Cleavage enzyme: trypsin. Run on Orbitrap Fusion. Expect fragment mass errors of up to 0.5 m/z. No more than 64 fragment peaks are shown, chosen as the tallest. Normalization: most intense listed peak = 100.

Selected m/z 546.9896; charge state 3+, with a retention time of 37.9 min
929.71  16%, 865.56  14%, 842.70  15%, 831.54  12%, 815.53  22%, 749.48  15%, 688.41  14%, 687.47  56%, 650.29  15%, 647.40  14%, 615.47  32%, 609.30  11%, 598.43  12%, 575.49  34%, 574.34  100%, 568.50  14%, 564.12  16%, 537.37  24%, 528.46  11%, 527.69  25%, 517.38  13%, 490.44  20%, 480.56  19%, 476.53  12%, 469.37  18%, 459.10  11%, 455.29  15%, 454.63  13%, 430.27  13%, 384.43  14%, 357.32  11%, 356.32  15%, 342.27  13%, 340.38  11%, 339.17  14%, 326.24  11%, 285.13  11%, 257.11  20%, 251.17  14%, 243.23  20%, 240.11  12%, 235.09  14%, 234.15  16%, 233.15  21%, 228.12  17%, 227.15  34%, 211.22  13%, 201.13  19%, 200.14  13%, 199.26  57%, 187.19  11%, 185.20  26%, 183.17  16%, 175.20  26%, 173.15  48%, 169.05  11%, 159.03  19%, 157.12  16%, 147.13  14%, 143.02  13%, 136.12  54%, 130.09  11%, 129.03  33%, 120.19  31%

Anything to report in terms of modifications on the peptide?
Nope.

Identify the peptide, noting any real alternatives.
LILEVQQQLGSGVVR
ID confidence: 0.99

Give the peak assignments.
157.12 → y1-H2O
175.20 → y1
187.19 → y3^2
199.26 → a2
227.15 → b2
356.32 → y3-NH3
430.27 → y4
469.37 → b4
517.38 → y5
568.50 → b5
574.34 → y6
575.49 → y6+i
687.47 → y7
688.41 → y7+i
815.53 → y8

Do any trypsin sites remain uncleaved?
None.

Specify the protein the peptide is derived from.
ATP synthase subunit beta (atpD, P57124), residues 39 to 53.

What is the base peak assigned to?
m/z 574.34 is identified as y6, representing the last 6 residues (GSGVVR), charge 1+.